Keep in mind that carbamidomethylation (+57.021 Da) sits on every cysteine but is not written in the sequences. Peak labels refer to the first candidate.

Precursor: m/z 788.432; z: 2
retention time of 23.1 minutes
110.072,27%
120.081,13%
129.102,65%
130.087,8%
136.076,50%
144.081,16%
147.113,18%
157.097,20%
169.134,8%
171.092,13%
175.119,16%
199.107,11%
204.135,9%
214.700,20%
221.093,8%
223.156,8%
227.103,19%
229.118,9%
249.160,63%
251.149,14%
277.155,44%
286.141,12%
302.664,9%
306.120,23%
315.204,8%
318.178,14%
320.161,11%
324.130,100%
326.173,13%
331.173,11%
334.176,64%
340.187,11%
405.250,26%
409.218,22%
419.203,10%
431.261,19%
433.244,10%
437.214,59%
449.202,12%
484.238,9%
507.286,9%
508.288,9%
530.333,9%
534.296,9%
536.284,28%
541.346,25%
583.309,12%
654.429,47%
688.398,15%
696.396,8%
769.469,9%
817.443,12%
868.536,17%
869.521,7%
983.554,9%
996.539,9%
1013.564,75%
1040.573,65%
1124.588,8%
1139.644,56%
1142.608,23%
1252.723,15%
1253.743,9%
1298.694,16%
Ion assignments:
110.07  imm. H
175.12  y1
306.12  b3-H2O
324.13  b3
326.17  internal-DIP
409.22  a4
419.20  b4-H2O
437.21  b4
508.29  a5
536.28  b5
541.35  y5
654.43  y6
983.55  y9
1040.57  y10
1139.64  y11
1252.72  y12
Peptide candidates:
1) ADHLVGDVDIPGVLR (prob. 99%)
Mods: none
Chemical formula: C69H114N20O22
Theoretical neutral mass: 1574.8417 Da
Share of listed intensity explained: 37%
Bond coverage: 7 of 14
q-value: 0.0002
Species: Brachypodium distachyon
Probable second peptide in the scan: LYGVEPVESAVLNGK/2 at m/z 787.92, with y1 147.11, y2 204.14, b2 277.16, y3 318.18, b3 334.18, y4 431.26, b4 433.24, y5 530.33, y7 688.40, y8 817.44, y10 1013.56, y11 1142.61, y13 1298.69

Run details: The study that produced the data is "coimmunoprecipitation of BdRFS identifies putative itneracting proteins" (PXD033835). The biological source of the sample is Brachypodium distachyon. The sample: material: leaf; health: healthy; extract: co-immunoprecipitation eluate, in-gel trypsin digest. Proteins were cut into peptides with trypsin. Instrument used: Q Exactive HF. Fragmentation used: HCD.